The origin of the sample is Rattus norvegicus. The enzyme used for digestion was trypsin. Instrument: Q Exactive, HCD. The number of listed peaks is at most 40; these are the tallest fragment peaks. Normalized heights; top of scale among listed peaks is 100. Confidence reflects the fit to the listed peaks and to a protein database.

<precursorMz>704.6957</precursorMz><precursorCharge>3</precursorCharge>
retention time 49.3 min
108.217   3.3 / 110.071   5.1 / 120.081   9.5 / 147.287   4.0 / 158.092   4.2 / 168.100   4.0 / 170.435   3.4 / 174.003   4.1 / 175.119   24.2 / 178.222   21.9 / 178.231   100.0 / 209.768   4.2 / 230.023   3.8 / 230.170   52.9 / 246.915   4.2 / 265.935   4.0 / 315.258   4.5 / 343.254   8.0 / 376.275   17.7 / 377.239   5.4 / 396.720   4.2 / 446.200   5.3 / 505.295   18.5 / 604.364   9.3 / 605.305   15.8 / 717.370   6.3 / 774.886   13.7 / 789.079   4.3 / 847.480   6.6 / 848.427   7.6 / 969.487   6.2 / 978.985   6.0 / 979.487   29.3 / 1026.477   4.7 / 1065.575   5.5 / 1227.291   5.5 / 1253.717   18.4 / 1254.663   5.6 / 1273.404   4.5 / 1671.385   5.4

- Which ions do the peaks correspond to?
  imm. F 120.081
y1-NH3+ 158.092
y1+ 175.119
intact tag 230.170
b1+ 377.239
b2+ 505.295
b3+ 604.364
y9++ 605.305
b11++ 774.886
b12++ 848.427
b14++ 969.487

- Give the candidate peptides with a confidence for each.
    (+229.16)-FQVPSDREC(+57.02)LSFLER, probability 99%

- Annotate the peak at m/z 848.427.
  The signal at m/z 848.427 corresponds to b12++, namely the first 12 residues (FQVPSDRECLSF), charge 2+.